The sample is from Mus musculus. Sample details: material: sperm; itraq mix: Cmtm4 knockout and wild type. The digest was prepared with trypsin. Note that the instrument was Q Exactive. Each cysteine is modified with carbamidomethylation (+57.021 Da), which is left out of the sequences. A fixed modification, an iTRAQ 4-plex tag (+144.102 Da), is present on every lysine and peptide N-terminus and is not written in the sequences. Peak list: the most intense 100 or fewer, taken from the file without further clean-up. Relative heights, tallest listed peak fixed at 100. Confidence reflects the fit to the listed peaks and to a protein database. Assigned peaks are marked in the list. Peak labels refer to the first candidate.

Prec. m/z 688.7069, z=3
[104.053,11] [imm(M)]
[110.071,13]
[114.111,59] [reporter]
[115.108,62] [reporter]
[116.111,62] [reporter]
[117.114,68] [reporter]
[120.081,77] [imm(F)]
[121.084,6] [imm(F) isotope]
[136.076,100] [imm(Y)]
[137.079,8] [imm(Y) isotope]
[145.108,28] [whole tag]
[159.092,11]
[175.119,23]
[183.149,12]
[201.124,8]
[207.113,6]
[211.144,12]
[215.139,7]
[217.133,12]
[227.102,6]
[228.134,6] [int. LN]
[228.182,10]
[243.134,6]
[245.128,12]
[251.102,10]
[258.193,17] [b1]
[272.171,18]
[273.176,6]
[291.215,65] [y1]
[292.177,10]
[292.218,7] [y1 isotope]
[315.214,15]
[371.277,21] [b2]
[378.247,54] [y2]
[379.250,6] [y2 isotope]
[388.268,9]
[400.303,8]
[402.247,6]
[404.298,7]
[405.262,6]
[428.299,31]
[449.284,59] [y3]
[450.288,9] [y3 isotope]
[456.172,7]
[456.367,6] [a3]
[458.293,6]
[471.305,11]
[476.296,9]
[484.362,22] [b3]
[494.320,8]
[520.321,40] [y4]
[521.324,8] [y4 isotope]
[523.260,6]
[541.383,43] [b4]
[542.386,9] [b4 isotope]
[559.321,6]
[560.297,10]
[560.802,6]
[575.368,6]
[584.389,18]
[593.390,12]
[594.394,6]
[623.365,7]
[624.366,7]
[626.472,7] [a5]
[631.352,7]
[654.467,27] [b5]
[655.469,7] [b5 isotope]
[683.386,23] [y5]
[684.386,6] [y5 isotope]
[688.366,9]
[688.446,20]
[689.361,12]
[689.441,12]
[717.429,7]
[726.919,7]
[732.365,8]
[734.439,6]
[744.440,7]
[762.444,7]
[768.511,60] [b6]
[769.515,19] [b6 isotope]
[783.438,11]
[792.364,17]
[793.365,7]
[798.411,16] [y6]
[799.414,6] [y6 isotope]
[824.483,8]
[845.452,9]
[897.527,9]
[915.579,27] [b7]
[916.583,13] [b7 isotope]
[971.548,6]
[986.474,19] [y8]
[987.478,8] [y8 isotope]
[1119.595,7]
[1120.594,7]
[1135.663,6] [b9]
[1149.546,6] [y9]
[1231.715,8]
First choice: ILLGLNFYGMDYAASK
Confidence: 99%
Molecular formula: C91[13C]6H150N20[15N]2O25S
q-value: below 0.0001
Protein match: Chitinase domain-containing protein 1 (Chid1, Q922Q9)
Taxon: Mus musculus
Residues whose order the peaks leave open: none